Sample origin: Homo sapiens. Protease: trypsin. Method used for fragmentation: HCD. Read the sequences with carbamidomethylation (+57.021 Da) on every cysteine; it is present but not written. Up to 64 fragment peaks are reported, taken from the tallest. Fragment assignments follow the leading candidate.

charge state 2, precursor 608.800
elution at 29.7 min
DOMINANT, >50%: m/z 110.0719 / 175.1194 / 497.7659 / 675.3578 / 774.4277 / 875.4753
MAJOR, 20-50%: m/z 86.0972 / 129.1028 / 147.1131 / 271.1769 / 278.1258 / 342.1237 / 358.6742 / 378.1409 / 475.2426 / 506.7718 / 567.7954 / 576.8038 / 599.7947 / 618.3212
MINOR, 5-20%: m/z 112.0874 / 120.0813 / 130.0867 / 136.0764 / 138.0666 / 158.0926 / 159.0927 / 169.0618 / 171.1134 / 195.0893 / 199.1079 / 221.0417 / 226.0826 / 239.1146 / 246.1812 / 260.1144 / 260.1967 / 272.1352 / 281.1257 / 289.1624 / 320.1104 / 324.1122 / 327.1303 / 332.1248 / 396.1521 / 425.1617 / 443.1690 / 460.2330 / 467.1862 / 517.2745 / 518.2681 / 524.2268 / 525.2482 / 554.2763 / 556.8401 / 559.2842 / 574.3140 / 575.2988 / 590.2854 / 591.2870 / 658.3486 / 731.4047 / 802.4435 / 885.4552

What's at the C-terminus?
R, arginine.

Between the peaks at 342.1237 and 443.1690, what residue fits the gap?
Gap 101.0453: threonine (T), residue mass 101.0477.

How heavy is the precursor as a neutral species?
Mass (neutral) 1215.585 Da, computed as (m/z − 1.00728) × 2.

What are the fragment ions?
y1 +R (175.1194) | y2 +N (289.1624) | y3 +W (475.2426) | y4 +V (574.3140) | y5 +T (675.3578) | y6 +V (774.4277) | y7 +T (875.4753) | y8++ +H (506.7718) | b3 +M[Oxidation]GH (342.1237) | b4 +T (443.1690) | y1-NH3 (158.0926) | y2-NH3 (272.1352) | y8-H2O++ (497.7659) | b3-CH4SO (278.1258) | b3-H2O (324.1122) | b4-H2O (425.1617) | b5-H2O (524.2268) | precursor-CH4SO++ (576.8038) | precursor-H2O++ (599.7947) | internal GH (195.0893) | internal HT (239.1146) | imm(H) (110.0719) | imm(R-NH3) (112.0874) | imm(W) (159.0927)

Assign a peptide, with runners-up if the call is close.
M[Oxidation]GHTVTVWNR (very strong)

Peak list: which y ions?
y1, y2, y3, y4, y5, y6, y7 and y8.

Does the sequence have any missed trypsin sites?
There are none.